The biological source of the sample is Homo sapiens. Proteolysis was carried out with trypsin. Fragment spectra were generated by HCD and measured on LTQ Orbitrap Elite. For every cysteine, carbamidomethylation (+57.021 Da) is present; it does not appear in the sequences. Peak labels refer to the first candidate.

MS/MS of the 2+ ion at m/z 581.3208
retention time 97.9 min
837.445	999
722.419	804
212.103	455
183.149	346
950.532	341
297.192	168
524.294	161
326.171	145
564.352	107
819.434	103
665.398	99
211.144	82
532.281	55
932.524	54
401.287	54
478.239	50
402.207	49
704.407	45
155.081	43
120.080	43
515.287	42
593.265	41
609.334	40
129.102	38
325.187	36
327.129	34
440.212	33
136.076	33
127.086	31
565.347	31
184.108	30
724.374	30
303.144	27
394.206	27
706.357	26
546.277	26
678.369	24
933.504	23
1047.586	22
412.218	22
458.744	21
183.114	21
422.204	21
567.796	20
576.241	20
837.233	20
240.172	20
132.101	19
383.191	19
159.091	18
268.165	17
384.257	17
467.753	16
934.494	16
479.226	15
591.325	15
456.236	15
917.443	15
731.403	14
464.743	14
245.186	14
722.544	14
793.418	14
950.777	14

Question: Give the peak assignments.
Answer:
132.101	y1
245.186	y2
401.287	y3
564.352	y4
665.398	y5
722.419	y6
837.445	y7
950.532	y8
1047.586	y9
524.294	y9^2
212.103	b3
325.187	b4
440.212	b5
917.443	b9
384.257	y3-NH3
704.407	y6-H2O
819.434	y7-H2O
932.524	y8-H2O
933.504	y8-NH3
515.287	y9-H2O^2
422.204	b5-H2O
479.226	b6-H2O
184.108	a3
297.192	a4
412.218	a5
127.086	internal-GP-CO
155.081	internal-GP
183.149	internal-PL-CO
211.144	internal-PL
268.165	internal-GPL
326.171	internal-PLD
383.191	internal-GPLD
478.239	internal-GTYR
136.076	imm. Y

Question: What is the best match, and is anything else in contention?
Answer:
#1 GGPLDGTYRLI: very likely

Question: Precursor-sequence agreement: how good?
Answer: Theory gives m/z 581.3168; the error is then +6.9 ppm.